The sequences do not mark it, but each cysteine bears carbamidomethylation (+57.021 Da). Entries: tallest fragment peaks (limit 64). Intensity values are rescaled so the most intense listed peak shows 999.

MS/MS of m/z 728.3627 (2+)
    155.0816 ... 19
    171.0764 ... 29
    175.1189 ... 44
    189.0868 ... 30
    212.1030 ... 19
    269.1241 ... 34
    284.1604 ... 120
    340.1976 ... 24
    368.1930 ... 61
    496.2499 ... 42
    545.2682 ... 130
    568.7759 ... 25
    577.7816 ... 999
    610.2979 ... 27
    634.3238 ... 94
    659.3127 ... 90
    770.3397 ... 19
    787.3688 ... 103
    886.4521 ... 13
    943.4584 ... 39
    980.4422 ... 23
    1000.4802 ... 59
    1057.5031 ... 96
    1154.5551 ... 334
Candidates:
- STLPGGGVQNPSADR: high
Formula: C59H98N20O23
Precursor error: -0.4 ppm
Matched intensity: 96%
Taxon: Homo sapiens
Observed mass: 1454.711 Da
Ions assigned: 155.08 internal PG, 171.08 b2-H2O, 175.12 y1, 189.09 b2, 212.10 internal NP, 269.12 internal PGGG, 284.16 b3-H2O, 368.19 internal PGGGV, 496.25 internal PGGGVQ, 545.27 y5, 568.78 y12-H2O 2+, 577.78 y12 2+, 634.32 y13 2+, 659.31 y6, 770.34 y7-NH3, 787.37 y7, 943.46 y9, 1000.48 y10, 1057.50 y11, 1154.56 y12

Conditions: Origin (species): Homo sapiens. Peptides were fragmented with HCD.